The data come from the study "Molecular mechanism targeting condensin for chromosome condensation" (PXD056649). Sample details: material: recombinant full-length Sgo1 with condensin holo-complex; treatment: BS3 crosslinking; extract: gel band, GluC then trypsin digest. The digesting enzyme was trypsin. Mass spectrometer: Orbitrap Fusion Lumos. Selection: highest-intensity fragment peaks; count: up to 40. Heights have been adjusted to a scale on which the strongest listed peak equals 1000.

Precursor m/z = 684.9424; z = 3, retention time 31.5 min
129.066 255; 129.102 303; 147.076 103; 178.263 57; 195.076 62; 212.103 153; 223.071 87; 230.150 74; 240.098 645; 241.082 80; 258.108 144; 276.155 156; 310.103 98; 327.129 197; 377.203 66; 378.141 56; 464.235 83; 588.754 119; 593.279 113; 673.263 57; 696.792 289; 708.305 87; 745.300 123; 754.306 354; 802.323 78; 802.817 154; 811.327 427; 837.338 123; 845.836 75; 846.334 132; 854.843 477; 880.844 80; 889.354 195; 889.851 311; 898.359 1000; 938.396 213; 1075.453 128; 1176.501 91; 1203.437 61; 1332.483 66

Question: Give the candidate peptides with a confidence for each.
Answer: {"EQSSNDSETHTEDESTKE": "99%"}

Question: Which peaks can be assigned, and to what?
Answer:
- 230.150: TK internal
- 240.098: b2-H2O
- 241.082: b2-NH3
- 258.108: b2
- 276.155: y2
- 327.129: b3-H2O
- 377.203: y3
- 464.235: y4
- 588.754: y10^2+
- 593.279: y5
- 673.263: b12^2+
- 696.792: y12^2+
- 708.305: y6
- 745.300: y13-H2O^2+
- 754.306: y13^2+
- 802.323: y14-H2O^2+
- 802.817: y14-NH3^2+
- 811.327: y14^2+
- 845.836: y15-H2O^2+
- 846.334: y15-NH3^2+
- 854.843: y15^2+
- 889.354: y16-H2O^2+
- 889.851: y16-NH3^2+
- 898.359: y16^2+
- 938.396: y8
- 1075.453: y9
- 1176.501: y10

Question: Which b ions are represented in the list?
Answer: b2 and b12.

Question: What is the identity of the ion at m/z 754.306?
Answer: The signal at m/z 754.306 is annotated y13^2+: the last 13 residues (DSETHTEDESTKE), charge 2+.

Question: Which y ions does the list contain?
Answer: y2, y3, y4, y5, y6, y8, y9, y10, y12, y13, y14, y15 and y16.